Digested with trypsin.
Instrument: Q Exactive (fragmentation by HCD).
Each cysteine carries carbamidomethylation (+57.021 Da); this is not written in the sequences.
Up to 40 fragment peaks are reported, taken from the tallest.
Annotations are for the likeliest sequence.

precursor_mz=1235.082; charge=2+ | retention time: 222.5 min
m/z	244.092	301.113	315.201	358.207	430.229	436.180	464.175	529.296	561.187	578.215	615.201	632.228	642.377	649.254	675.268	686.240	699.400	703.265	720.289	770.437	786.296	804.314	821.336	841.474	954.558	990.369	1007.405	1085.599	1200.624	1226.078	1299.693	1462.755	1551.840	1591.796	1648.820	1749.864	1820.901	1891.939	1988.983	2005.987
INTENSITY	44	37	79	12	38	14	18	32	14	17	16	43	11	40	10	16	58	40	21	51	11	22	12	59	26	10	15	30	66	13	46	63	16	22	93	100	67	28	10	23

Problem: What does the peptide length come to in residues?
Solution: It has 24 residues.

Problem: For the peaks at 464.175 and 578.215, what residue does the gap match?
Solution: It works out to 114.040, which fits asparagine (N) (residue mass 114.043).

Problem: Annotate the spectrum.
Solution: 244.09 is b2 | 301.11 is b3 | 315.20 is y3 | 430.23 is y4 | 436.18 is a4 | 464.18 is b4 | 529.30 is y5 | 561.19 is b5-NH3 | 578.22 is b5 | 632.23 is b6-NH3 | 642.38 is y6 | 649.25 is b6 | 699.40 is y7 | 703.27 is b7-NH3 | 720.29 is b7 | 770.44 is y8 | 804.31 is b8-NH3 | 821.34 is b8 | 841.47 is y9 | 954.56 is y10 | 990.37 is b10-NH3 | 1007.41 is b10 | 1085.60 is y11 | 1200.62 is y12 | 1226.08 is parent-H2O 2+ | 1299.69 is y13 | 1462.76 is y14 | 1591.80 is y15 | 1648.82 is y16 | 1749.86 is y17 | 1820.90 is y18 | 1891.94 is y19 | 2005.99 is y20

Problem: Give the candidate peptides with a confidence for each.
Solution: NEGYNAATGEYVDMLAAGIVDPAK (confident)

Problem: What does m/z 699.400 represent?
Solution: m/z 699.400 represents y7, namely the last 7 residues (GIVDPAK), charge 1+.

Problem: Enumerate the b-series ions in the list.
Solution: b2, b3, b4, b5, b6, b7, b8 and b10.